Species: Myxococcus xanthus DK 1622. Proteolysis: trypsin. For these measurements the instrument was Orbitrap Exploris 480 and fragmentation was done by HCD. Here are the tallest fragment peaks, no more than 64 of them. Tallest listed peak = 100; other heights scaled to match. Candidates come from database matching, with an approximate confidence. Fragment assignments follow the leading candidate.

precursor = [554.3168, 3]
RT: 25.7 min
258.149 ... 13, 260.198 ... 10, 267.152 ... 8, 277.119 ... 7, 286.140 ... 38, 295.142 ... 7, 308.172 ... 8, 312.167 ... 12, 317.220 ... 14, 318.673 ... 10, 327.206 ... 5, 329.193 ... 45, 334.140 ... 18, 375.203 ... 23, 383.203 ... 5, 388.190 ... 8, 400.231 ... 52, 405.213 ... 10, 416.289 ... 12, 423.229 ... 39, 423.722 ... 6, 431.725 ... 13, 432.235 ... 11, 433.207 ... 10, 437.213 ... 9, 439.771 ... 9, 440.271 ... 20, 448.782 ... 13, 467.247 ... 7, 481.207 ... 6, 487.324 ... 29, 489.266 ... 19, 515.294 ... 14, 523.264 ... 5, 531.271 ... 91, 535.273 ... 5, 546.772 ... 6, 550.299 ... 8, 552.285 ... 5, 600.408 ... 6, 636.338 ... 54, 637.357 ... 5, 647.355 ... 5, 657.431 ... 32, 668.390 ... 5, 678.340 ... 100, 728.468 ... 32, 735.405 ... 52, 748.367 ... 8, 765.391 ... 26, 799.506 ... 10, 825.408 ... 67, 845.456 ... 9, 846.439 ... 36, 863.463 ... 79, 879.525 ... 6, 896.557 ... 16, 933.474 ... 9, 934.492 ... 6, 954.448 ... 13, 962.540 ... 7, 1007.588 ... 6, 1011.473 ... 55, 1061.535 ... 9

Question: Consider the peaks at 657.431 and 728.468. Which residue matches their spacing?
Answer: The gap is 71.037, which matches alanine (A), residue mass 71.037.

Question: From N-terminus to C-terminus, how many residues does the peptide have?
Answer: Residue count: 17.

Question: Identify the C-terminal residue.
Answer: K, lysine.

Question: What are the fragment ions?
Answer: 260.198: y2 +IK; 416.289: y4 +GV; 487.324: y5 +A; 600.408: y6 +I; 657.431: y7 +G; 728.468: y8 +A; 799.506: y9 +A; 896.557: y10 +P; 448.782: y10++; 523.264: b5; 318.673: b6++ +L; 765.391: b7 +E; 383.203: b7++; 431.725: b8++ +P; 933.474: b9 +A; 467.247: b9++; 1061.535: b11 +AG; 531.271: b11++; 879.525: y10-NH3; 440.271: y10-NH3++; 1007.588: y11-H2O; 748.367: b7-NH3; 308.172: internal-IGH; 437.213: internal-GHLE

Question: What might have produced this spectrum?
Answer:
1. TNIGHLEPAAGIAGVIK (prob. 0.99)
Probably co-isolated: FVQVFGDGIK, 2+, precursor 555.30. Ions: 317.220: y3; 375.203: b3; 489.266: y5; 636.338: y6; 735.405: y7; 863.463: y8